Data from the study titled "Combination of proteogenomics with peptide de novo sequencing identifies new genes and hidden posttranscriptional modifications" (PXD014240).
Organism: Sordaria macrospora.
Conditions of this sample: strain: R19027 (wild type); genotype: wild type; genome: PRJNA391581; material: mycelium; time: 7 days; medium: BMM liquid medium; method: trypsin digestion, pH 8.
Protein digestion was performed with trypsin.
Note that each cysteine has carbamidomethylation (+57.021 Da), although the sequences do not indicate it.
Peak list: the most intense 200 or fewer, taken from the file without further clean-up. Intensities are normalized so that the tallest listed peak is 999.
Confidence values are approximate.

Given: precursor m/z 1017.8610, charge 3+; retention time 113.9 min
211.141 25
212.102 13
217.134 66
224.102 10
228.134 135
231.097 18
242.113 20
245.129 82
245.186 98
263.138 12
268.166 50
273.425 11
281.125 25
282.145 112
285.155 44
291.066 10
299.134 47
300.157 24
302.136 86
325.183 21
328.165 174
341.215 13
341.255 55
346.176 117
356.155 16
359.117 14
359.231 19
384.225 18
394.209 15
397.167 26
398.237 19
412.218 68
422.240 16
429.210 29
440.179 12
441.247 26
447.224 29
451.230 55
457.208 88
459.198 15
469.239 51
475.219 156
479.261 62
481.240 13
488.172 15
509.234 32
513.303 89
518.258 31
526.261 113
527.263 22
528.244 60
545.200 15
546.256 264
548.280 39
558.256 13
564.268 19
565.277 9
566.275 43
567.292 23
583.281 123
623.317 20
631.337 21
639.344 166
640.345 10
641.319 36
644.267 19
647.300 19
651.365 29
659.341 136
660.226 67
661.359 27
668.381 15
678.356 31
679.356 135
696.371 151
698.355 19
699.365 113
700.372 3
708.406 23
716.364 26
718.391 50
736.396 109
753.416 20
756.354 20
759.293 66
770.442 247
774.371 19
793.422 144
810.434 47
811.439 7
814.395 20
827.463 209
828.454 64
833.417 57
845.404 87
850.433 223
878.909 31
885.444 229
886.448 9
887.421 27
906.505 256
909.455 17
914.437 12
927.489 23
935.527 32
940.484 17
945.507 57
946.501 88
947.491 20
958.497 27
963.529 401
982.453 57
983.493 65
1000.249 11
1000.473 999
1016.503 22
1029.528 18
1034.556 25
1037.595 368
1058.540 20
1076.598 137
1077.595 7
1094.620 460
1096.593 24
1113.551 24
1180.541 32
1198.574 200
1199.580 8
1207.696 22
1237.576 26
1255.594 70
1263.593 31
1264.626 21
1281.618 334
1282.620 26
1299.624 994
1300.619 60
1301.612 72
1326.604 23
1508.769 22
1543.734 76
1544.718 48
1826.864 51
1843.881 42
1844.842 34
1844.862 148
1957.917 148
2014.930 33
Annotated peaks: [(245.186, "y2+ +IL"), (359.231, "y3+ +N"), (770.442, "y8+"), (827.463, "y9+ +G"), (1037.595, "y11+ +PL"), (1094.620, "y12+ +G"), (1207.696, "y13+ +I"), (341.255, "b3+ +KLV"), (513.303, "b5+ +GD"), (699.365, "b7+ +GE"), (885.444, "b8+ +W"), (1000.473, "b9+ +D"), (1198.574, "b11+ +PT"), (1299.624, "b12+ +T"), (1543.734, "b14+ +PF"), (887.421, "b16++ +TE"), (1844.862, "b17+ +A"), (341.215, "y3-H2O+"), (753.416, "y8-NH3+"), (810.434, "y9-NH3+"), (1076.598, "y12-H2O+"), (982.453, "b9-H2O+"), (1281.618, "b12-H2O+"), (814.395, "b15-NH3++"), (878.909, "b16-NH3++"), (1826.864, "b17-H2O+"), (914.437, "b17-NH3++"), (212.102, "int. GPG"), (217.134, "int. PF-CO"), (224.102, "int. PGS-H2O"), (228.134, "int. IN"), (231.097, "int. TE"), (242.113, "int. PGS"), (245.129, "int. PF"), (268.166, "int. IGP"), (282.145, "int. PTT-H2O"), (285.155, "int. GIN"), (299.134, "int. GPGS"), (300.157, "int. PTT"), (302.136, "int. TEA"), (328.165, "int. TPF-H2O"), (346.176, "int. TPF"), (359.117, "int. GDGE"), (398.237, "int. GINI"), (412.218, "int. PGSGI"), (422.240, "int. PLGPG"), (447.224, "int. TTPF"), (475.219, "int. PFTE"), (526.261, "int. PGSGIN"), (546.256, "int. PFTEA"), (659.341, "int. PFTEAI"), (527.263, "int. PGSGIN isotope"), (700.372, "b7+ isotope"), (811.439, "y9-NH3+ isotope"), (886.448, "b8+ isotope"), (1077.595, "y12-H2O+ isotope"), (1199.580, "b11+ isotope"), (1282.620, "b12-H2O+ isotope"), (1300.619, "b12+ isotope"), (1301.612, "b12+ 2nd isotope")]
Call: KLVGDGEWDPTTPFTEAIGPLGPGSGINIL - 0.99
Elemental formula: C139H215N33O44 | Monoisotopic mass: 3050.5601 Da | Precursor mass error: +0.4 ppm | Share of listed intensity explained: 62% | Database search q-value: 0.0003 | From protein: Sugar phosphate phosphatase (SMACR_08203, A0A8S8ZD29) | Species: Sordaria macrospora | Measured neutral mass: 3050.561 Da | Order not shown by the fragments: K1-V3, G4-D5, G6-E7, P10-T11, P13-F14, T15-E16, P20-L21, P23-I27